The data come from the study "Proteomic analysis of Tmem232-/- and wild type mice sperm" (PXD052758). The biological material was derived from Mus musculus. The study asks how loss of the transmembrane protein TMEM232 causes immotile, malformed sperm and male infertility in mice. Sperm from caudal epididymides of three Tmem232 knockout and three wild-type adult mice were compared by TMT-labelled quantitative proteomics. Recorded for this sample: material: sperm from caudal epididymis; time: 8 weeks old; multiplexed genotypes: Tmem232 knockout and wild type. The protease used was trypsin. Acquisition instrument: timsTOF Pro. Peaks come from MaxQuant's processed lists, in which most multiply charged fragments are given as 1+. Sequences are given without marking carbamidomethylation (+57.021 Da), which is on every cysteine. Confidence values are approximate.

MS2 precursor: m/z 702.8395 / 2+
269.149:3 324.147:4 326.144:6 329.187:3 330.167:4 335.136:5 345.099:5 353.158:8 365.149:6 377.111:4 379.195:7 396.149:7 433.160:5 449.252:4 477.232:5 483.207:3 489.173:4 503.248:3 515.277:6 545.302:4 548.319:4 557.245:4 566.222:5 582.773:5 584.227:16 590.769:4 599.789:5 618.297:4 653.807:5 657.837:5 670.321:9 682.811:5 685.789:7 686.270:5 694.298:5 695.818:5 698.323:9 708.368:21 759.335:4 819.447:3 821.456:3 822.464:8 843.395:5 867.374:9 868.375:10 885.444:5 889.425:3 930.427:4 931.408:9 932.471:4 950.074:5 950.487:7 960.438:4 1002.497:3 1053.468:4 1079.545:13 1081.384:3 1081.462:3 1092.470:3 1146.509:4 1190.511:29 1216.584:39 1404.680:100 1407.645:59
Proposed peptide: STHEEIYAAIDR
ID confidence: 99%
Close rivals: nothing close
Modifications: none | Chemical formula: C60H93N17O22 | Theoretical neutral mass: 1403.6681 Da | Mass error: -2.6 ppm | Matched intensity: 23% | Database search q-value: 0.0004 | From protein: Collagen alpha-5(VI) chain (Col6a5, A6H584) | Location: 718-729 | Cleavage: one end was not made by the enzyme | Order not fixed by the main ion series: S1-T2, A9-R12
Ion assignments:
mz,ion
326.144,b3
396.149,internal HEE
477.232,internal EIYA
545.302,y5
566.222,b5-H2O
584.227,b5
599.789,y10-H2O++
708.368,y6
931.408,b8
932.471,y8-H2O
950.487,y8
1216.584,y10